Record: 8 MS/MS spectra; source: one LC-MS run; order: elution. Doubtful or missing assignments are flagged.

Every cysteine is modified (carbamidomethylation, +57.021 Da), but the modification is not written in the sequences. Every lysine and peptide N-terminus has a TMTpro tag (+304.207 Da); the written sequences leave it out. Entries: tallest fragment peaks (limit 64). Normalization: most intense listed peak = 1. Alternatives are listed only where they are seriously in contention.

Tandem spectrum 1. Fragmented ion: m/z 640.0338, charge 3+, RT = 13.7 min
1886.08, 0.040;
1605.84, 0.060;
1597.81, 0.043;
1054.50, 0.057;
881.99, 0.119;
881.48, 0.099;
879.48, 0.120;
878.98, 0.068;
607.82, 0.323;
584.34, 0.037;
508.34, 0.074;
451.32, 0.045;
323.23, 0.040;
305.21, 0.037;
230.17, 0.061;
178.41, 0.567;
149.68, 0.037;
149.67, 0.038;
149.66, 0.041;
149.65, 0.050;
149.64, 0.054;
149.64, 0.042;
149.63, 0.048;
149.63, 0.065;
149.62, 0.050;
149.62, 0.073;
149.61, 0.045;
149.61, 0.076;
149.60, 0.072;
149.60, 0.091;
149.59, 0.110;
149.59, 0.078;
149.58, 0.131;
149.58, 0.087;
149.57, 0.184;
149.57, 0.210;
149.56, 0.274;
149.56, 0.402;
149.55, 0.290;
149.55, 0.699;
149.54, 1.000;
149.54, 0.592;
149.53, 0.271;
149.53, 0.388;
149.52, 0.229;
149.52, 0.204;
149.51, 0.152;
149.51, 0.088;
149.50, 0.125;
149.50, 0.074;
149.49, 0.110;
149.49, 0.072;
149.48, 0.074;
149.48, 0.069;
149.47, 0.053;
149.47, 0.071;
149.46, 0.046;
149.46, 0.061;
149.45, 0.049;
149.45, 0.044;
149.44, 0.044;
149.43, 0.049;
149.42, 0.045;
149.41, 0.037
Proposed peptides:
- KWQDEDGK, 90%
Matched intensity: 2%
Protein match: Large ribosomal subunit protein uL3 (RPL3, P39023)
Taxon: Homo sapiens
Neutral mass: 1917.080 Da
Order taken from the database: K1-D6
Marked peaks: tag ion (305.21), y1 (451.32), y2 (508.34)

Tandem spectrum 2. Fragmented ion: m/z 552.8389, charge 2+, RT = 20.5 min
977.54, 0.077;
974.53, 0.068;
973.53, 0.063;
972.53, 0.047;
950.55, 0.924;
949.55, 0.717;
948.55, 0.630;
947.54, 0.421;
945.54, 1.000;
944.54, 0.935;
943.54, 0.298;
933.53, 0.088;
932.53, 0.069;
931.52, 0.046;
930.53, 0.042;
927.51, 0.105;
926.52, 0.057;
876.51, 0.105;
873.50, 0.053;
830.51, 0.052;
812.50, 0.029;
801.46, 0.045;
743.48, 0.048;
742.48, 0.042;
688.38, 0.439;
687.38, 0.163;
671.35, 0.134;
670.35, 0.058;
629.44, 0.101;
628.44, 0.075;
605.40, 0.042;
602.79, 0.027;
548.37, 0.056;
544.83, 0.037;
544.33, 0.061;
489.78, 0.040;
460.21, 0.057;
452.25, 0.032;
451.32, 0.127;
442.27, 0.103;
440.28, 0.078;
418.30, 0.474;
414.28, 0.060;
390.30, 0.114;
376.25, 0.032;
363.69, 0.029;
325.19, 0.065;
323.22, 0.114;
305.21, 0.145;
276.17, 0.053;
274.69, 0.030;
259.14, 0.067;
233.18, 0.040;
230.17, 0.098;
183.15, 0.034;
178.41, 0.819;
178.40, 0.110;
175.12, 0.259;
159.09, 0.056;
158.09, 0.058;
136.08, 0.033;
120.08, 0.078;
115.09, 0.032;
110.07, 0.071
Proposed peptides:
- LPINSTR, 90%
Matched intensity: 15%
Protein match: Mitochondrial antiviral-signaling protein (MAVS, Q7Z434)
Taxon: Homo sapiens
Neutral mass: 1103.663 Da
Order taken from the database: P2-I3
Marked peaks: y1-NH3 (158.09), y1 (175.12), y2-NH3 (259.14), y2 (276.17), tag ion (305.21), a1 (390.30), b1 (418.30), y4-NH3 (460.21), b3 (628.44), y6-NH3 (670.35), y6 (687.38), b4 (742.48)

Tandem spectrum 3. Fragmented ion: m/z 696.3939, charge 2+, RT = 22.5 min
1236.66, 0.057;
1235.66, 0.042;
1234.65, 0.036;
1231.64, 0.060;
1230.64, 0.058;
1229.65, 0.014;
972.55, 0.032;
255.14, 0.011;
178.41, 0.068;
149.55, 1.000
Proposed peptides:
- DNLTSATLPR, 60%
Neutral mass: 1390.773 Da
Marked peaks: y2-NH3 (255.14), y9 (972.55)

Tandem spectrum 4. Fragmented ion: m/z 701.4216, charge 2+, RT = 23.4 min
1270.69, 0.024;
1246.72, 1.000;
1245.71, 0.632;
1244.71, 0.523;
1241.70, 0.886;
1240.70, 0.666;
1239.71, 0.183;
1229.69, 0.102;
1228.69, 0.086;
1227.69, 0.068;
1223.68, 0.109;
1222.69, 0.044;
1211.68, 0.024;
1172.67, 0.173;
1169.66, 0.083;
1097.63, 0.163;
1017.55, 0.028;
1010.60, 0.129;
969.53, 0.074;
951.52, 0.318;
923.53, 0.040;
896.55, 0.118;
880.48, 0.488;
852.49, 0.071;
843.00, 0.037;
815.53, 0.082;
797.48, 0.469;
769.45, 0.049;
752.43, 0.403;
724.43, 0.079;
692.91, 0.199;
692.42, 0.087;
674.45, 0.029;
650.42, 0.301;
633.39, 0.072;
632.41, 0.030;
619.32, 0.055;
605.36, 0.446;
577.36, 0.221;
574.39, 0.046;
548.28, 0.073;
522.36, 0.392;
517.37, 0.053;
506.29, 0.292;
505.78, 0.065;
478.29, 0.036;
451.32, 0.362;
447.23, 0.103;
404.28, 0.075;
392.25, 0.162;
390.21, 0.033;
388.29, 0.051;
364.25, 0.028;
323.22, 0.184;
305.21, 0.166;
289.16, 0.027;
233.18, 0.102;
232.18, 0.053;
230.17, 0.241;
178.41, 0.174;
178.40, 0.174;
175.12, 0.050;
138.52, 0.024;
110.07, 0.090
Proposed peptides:
- SNVFQAK, 99%
Matched intensity: 42%
Protein match: DDB1- and CUL4-associated factor 8 (DCAF8, Q5TAQ9)
Taxon: Homo sapiens
Neutral mass: 1400.829 Da
Order taken from the database: none
Marked peaks: tag ion (305.21), a1 (364.25), b1 (392.25), y1 (451.32), a2 (478.29), b2 (506.29), y2 (522.36), a3 (577.36), b3 (605.36), y3-H2O (632.41), y3-NH3 (633.39), y3 (650.42), parent-H2O(2+) (692.42), parent-NH3(2+) (692.91), a4 (724.43), b4 (752.43), y4 (797.48), a5 (852.49), b5 (880.48), y5 (896.55), a6 (923.53), b6 (951.52), y6 (1010.60)

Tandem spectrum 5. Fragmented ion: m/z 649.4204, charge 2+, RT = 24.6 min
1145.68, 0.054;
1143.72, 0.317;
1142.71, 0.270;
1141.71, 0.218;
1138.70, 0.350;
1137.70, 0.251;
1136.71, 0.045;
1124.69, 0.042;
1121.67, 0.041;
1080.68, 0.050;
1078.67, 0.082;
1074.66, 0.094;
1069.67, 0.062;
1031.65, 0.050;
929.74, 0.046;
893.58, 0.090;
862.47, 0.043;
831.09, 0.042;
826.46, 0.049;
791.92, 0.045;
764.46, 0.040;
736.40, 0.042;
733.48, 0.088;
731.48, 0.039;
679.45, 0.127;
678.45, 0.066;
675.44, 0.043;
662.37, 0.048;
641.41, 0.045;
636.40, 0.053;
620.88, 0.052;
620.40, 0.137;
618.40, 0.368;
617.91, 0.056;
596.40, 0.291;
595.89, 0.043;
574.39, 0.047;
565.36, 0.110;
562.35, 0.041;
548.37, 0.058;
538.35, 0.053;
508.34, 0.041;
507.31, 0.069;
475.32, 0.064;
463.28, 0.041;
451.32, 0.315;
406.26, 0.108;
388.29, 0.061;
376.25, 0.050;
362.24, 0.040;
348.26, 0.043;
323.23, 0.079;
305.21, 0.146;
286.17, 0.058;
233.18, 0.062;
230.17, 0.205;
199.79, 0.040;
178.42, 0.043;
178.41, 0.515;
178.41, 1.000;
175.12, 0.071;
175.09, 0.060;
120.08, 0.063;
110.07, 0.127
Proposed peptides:
- TTLLGGK, 90%
Matched intensity: 15%
Protein match: Leukocyte receptor cluster member 9 (LENG9, Q96B70)
Taxon: Homo sapiens
Neutral mass: 1296.826 Da
Order taken from the database: none
Marked peaks: tag ion (305.21), b1 (406.26), y1 (451.32), b2 (507.31), y2 (508.34), y3 (565.36), b3 (620.40), y4 (678.45), b4 (733.48)

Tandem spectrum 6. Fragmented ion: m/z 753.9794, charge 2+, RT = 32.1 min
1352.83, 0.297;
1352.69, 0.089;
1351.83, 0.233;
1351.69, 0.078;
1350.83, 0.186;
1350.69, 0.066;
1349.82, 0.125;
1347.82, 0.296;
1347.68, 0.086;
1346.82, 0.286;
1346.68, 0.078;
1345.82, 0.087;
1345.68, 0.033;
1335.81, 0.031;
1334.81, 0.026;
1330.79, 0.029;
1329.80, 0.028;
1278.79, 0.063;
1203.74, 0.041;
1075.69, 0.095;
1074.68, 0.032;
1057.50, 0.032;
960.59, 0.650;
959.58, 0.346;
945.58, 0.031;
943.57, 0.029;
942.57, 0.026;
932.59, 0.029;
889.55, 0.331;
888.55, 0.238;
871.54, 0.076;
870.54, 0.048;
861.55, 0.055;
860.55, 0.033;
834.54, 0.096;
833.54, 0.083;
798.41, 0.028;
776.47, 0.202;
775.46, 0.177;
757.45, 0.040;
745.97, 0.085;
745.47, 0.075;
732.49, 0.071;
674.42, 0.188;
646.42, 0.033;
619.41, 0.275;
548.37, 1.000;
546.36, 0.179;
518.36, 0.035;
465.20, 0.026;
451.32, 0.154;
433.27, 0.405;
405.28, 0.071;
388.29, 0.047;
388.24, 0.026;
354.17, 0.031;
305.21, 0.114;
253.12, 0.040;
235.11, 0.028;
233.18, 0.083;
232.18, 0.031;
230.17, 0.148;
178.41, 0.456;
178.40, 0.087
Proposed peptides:
- QLQTLAPK, 99%
Matched intensity: 41%
Protein match: 5'-3' exonuclease PLD3 (PLD3, Q8IV08)
Taxon: Homo sapiens
Neutral mass: 1505.944 Da
Order taken from the database: none
Marked peaks: tag ion (305.21), a1 (405.28), b1 (433.27), y1 (451.32), a2 (518.36), b2 (546.36), y2 (548.37), y3 (619.41), a3 (646.42), b3 (674.42), y4 (732.49), b4-H2O (757.45), b4 (775.46), y5 (833.54), a5 (860.55), b5-H2O (870.54), b5 (888.55), b6 (959.58), y7 (1074.68)

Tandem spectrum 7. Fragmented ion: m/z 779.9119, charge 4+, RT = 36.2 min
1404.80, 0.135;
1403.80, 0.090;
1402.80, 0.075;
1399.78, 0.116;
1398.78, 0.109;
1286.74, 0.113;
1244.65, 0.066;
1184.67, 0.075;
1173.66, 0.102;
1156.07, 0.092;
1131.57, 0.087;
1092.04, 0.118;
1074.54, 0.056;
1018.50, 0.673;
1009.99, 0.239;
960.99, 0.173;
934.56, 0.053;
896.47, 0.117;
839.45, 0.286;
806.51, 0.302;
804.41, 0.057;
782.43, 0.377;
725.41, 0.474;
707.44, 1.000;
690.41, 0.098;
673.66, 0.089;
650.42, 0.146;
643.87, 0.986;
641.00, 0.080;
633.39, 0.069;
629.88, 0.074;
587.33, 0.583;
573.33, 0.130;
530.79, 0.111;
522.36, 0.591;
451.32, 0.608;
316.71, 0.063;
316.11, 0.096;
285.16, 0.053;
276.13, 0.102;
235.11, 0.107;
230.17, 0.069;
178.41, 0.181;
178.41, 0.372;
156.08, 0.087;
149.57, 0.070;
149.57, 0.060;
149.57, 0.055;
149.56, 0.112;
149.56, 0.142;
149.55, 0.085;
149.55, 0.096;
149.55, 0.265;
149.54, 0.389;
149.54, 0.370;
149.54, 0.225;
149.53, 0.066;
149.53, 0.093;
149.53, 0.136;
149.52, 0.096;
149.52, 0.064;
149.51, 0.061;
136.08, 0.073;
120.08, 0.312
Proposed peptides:
- TSRPENAIIYNNNEDFQVGQAK, 99%
Matched intensity: 63%
Protein match: Transketolase (TKT, P29401)
Taxon: Homo sapiens
Neutral mass: 3115.618 Da
Order taken from the database: T1-A7
Marked peaks: imm F (120.08), imm Y (136.08), int. FQ (276.13), int. QVG (285.16), y1 (451.32), y2 (522.36), b7(2+) (530.79), b8(2+) (587.33), y3-NH3 (633.39), b9(2+) (643.87), y3 (650.42), y4-NH3 (690.41), y4 (707.44), b10(2+) (725.41), b11(2+) (782.43), y5 (806.51), b12(2+) (839.45), b13(2+) (896.47), y6 (934.56), b14(2+) (960.99), b15-NH3(2+) (1009.99), b15(2+) (1018.50), b16(2+) (1092.04), b17(2+) (1156.07), b8 (1173.66), b9 (1286.74)

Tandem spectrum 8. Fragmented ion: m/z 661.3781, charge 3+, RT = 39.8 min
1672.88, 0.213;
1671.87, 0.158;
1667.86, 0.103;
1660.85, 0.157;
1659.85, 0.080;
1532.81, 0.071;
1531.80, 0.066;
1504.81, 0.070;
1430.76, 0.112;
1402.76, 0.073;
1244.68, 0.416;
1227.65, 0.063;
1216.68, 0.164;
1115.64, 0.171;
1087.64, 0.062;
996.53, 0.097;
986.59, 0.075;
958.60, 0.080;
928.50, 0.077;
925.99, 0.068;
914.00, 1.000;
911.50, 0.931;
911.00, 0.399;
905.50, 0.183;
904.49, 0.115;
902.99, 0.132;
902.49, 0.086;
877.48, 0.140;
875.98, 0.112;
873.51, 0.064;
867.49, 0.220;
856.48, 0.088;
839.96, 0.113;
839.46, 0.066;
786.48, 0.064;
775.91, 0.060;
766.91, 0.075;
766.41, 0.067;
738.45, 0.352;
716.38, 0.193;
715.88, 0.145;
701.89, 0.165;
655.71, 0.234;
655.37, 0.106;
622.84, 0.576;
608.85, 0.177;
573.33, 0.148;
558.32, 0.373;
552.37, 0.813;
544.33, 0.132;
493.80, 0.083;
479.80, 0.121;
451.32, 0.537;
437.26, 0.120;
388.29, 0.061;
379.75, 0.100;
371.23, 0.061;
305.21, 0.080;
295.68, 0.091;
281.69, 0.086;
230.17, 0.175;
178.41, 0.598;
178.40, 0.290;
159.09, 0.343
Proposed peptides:
- REPVSLEEWTK, 99%
Matched intensity: 50%
Protein match: TBC1 domain family member 15 (TBC1D15, Q8TC07)
Taxon: Homo sapiens
Neutral mass: 1981.112 Da
Order taken from the database: R1-E2, P3-V4
Marked peaks: imm W (159.09), b2(2+) (295.68), tag ion (305.21), b5(2+) (437.26), y1 (451.32), b6(2+) (493.80), y2 (552.37), b7(2+) (558.32), b2-NH3 (573.33), b8(2+) (622.84), parent-H2O(3+) (655.37), parent-NH3(3+) (655.71), b9(2+) (715.88), b9(2+) isotope (716.38), y3 (738.45), b10(2+) (766.41), b10(2+) isotope (766.91), b4 (786.48), b5-NH3 (856.48), y4 (867.49), b5 (873.51), a6 (958.60), b6 (986.59), y5 (996.53), a7 (1087.64), b7 (1115.64), a8 (1216.68), b8-NH3 (1227.65), b8 (1244.68), a9 (1402.76), b9 (1430.76), b10 (1531.80), b10 isotope (1532.81)

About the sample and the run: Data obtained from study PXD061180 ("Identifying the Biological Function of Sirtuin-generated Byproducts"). The analysed material came from Homo sapiens. The sample: strain: HCT116; material: cell lysate; extract: soluble fraction after 48-58 °C heat gradient; multiplexed treatments: water control, O-acetyl-ADP-ribose, ADP-ribose, nicotinamide, NAD, AMP (1 mM each). The proteins had been digested by trypsin. How were the spectra acquired? On Orbitrap Fusion Lumos, using HCD.